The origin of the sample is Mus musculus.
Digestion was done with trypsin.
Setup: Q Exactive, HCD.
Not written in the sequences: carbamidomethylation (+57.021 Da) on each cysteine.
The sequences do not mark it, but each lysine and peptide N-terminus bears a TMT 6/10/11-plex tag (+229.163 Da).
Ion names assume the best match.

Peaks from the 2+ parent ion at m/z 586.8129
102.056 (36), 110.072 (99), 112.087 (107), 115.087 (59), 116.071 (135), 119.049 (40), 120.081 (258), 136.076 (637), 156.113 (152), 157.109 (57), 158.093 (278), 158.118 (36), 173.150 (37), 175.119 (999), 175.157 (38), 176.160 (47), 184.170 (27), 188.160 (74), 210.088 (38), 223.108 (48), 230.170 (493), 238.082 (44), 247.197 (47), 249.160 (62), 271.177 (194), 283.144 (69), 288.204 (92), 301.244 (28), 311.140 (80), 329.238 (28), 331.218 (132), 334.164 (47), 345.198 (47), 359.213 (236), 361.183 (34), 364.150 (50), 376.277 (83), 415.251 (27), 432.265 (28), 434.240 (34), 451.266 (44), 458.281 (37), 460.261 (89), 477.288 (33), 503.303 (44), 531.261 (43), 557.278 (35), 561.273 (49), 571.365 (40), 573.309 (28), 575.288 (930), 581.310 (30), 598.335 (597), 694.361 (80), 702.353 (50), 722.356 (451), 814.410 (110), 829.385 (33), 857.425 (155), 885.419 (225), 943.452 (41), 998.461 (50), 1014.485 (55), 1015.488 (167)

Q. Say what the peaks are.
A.
m/z 102.056: imm E
m/z 112.087: imm R-17
m/z 120.081: imm F
m/z 136.076: imm Y
m/z 157.109: y1-18
m/z 158.093: y1-17
m/z 175.119: y1
m/z 230.170: tag ion
m/z 271.177: y2-17
m/z 283.144: int(FY-28)
m/z 288.204: y2
m/z 311.140: int(FY)
m/z 331.218: a1
m/z 359.213: b1
m/z 364.150: int(TDF)
m/z 432.265: a2
m/z 434.240: y3-17
m/z 451.266: y3
m/z 460.261: b2
m/z 557.278: b3-18
m/z 575.288: b3
m/z 581.310: y4-17
m/z 598.335: y4
m/z 694.361: a4
m/z 722.356: b4
m/z 814.410: y6
m/z 857.425: a5
m/z 885.419: b5

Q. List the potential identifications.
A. ETDFYLR, probability 0.99

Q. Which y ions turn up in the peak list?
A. y1, y2, y3, y4 and y6.

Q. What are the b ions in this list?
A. b1, b2, b3, b4 and b5.